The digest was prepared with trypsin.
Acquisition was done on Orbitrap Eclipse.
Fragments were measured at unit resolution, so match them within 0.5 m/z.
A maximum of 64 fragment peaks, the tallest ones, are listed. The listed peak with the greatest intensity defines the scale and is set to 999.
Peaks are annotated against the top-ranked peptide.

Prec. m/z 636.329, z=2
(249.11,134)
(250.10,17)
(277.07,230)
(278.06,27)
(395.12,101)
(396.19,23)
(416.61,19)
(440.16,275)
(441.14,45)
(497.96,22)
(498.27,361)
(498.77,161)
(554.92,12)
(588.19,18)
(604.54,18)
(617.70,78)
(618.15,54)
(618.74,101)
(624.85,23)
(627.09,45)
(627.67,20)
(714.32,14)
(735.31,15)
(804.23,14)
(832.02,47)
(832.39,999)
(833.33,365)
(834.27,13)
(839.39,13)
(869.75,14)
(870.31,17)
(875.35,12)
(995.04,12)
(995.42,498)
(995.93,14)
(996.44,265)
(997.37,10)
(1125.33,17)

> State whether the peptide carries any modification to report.
No.

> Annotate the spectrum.
y8 at 832.39; y9 at 995.42; y9++ at 498.27; b2 at 277.07; b3 at 440.16; a2 at 249.11; b3 M+1 at 441.14; y8 M+1 at 833.33

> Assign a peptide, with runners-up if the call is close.
YLYPESTSALK
Estimated probability: 0.99